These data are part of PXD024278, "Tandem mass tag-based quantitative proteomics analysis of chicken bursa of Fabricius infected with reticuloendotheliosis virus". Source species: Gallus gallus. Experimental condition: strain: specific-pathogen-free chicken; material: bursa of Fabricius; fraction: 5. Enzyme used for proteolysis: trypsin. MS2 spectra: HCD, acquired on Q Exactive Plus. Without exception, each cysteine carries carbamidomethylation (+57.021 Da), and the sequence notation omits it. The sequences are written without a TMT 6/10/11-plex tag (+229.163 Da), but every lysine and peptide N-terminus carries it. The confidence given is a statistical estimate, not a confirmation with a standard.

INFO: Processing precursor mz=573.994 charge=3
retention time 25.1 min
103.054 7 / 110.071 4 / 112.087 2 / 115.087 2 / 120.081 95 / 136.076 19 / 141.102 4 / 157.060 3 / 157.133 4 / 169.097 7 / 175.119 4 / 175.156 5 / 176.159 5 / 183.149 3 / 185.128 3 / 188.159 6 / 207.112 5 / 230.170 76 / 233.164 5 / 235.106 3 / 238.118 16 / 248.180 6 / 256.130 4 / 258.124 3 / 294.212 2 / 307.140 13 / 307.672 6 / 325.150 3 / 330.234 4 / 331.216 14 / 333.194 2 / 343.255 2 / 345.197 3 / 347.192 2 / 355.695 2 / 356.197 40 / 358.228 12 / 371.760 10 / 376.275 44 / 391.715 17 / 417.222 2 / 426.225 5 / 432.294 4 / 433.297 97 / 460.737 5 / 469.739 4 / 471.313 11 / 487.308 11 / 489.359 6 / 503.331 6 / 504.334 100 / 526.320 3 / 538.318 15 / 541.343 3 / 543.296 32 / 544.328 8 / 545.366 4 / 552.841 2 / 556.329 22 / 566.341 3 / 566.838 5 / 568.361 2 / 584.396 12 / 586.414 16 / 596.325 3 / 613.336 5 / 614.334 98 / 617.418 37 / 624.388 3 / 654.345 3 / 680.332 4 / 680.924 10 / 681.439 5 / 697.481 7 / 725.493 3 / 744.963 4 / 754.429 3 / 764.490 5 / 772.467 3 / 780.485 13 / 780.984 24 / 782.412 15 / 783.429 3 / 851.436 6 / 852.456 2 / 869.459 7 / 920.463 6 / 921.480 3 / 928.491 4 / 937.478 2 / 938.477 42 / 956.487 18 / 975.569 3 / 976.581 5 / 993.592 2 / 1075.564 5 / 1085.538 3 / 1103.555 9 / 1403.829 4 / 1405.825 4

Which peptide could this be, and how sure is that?
1) TPDAPASSFLAGK	99%

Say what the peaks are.
376.275: y1
433.297: y2
504.334: y3
617.418: y4
764.490: y5
331.216: b1
543.296: b3
614.334: b4
869.459: b7
956.487: b8
1103.555: b9
487.308: y3-NH3
596.325: b4-H2O
851.436: b7-H2O
938.477: b8-H2O
1085.538: b9-H2O
928.491: a8
1075.564: a9
141.102: internal AP-CO
157.133: internal LA-CO
169.097: internal AP
185.128: internal LA
207.112: internal SF-CO
235.106: internal SF
238.118: internal PAS-H2O
256.130: internal PAS
120.081: imm(F)
230.170: intact tag